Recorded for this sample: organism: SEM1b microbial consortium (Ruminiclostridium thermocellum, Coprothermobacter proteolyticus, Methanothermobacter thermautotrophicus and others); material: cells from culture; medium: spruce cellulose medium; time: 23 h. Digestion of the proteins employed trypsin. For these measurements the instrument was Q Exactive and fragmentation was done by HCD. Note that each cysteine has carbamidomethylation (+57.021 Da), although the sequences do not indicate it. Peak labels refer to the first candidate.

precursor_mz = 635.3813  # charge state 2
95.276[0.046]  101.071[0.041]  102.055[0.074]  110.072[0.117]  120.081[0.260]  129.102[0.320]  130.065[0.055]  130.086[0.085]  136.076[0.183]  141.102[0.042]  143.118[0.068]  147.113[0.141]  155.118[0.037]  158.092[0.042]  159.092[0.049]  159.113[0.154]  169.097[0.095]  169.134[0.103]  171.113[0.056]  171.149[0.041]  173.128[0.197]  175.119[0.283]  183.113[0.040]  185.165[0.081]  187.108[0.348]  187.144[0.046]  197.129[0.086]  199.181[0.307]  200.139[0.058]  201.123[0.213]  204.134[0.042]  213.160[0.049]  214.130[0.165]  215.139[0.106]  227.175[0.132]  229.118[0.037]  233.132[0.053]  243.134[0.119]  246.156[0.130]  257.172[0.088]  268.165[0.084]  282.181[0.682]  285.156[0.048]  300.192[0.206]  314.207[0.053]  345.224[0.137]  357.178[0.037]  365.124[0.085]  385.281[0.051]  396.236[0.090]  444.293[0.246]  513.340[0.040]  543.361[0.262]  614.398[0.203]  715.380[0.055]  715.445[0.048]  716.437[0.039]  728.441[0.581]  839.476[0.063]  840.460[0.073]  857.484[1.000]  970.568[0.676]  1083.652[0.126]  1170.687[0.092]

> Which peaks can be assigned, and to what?
175.119 [y1+], 246.156 [y2+], 345.224 [y3+], 444.293 [y4+], 543.361 [y5+], 614.398 [y6+], 728.441 [y7+], 857.484 [y8+], 970.568 [y9+], 1083.652 [y10+], 1170.687 [y11+], 187.108 [b2+], 300.192 [b3+], 158.092 [y1-NH3+], 839.476 [y8-H2O+], 840.460 [y8-NH3+], 169.097 [b2-H2O+], 282.181 [b3-H2O+], 159.113 [a2+], 143.118 [AV-CO internal], 171.113 [AV internal], 173.128 [SI-CO internal], 183.113 [SI-H2O internal], 199.181 [II-CO internal], 201.123 [SI internal], 215.139 [IE-CO internal], 227.175 [II internal], 243.134 [IE internal], 285.156 [NAV internal], 314.207 [SII internal], 357.178 [IEN internal], 102.055 [E immonium]

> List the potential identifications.
VSIIENAVVVAR [99%]

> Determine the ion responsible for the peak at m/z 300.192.
m/z 300.192 is b3+: the first 3 residues (VSI), charge 1+.

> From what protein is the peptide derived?
Phosphate butyryltransferase (ptb2, B5YA15, Coprothermobacter proteolyticus), residues 154 to 165.

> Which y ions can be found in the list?
y1, y2, y3, y4, y5, y6, y7, y8, y9, y10 and y11.